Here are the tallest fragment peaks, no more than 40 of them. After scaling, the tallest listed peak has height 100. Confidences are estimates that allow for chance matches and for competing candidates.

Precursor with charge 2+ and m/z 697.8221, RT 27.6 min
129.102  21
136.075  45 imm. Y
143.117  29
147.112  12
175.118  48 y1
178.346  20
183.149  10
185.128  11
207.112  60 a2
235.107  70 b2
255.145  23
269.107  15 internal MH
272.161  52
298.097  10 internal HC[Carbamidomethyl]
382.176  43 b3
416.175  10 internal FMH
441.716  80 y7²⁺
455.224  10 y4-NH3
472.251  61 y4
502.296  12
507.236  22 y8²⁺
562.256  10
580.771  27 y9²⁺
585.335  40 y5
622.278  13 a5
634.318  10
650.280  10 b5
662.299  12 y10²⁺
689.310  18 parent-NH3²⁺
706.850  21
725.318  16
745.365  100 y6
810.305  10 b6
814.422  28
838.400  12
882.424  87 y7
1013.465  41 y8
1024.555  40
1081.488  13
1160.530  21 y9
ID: AYFMHC[Carbamidomethyl]LPAER, 0.99
Mods: carbamidomethylation on C6
Theoretical neutral mass: 1393.6271 Da
Precursor error: +1.8 ppm
Share of listed intensity explained: 72%
Cleavages seen: 8 of 10
Order not shown by the fragments: P8-E10

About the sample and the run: Material from Arabidopsis thaliana was analysed. Recorded for this sample: material: whole seedlings; time: 11 days old. For digestion, trypsin was used. Note that the data were acquired on Orbitrap Fusion Lumos with HCD fragmentation.